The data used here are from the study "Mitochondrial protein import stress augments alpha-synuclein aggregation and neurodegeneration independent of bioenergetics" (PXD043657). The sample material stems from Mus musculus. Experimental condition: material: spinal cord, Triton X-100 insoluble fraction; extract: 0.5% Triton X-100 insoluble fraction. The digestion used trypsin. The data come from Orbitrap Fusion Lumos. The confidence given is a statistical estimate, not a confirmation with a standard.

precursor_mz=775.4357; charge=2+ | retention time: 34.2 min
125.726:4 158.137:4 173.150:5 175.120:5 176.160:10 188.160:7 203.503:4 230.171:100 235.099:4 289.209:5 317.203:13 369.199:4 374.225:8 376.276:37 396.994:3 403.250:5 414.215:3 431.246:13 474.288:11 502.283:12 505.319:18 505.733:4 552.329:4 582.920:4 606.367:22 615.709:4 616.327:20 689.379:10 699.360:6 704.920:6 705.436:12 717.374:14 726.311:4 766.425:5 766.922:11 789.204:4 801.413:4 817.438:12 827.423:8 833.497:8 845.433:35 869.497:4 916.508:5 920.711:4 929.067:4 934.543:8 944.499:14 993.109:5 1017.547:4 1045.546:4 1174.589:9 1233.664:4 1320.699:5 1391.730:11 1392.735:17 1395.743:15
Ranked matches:
  [TMT6plex]-SGGANTQVTEK[TMT6plex] | 99%
Modifications: a TMT 6/10/11-plex tag on the N-terminus and a TMT 6/10/11-plex tag on K11 | Molecular formula: C59[13C]8H114N16[15N]2O23 | Explained intensity: 73% | Cleavages seen: 10 of 10 | Organism: Mus musculus | Neutral mass: 1548.857 Da
Ion assignments:
230.171	intact tag
289.209	a1+
317.203	b1+
374.225	b2+
376.276	y1+
403.250	a3+
431.246	b3+
474.288	a4+
502.283	b4+
505.319	y2+
606.367	y3+
616.327	b5+
689.379	a6+
699.360	b6-H2O+
705.436	y4+
717.374	b6+
766.425	p-H2O++
766.922	p-NH3++
817.438	a7+
827.423	b7-H2O+
833.497	y5+
845.433	b7+
916.508	a8+
934.543	y6+
944.499	b8+
1045.546	b9+
1174.589	b10+
1233.664	y10+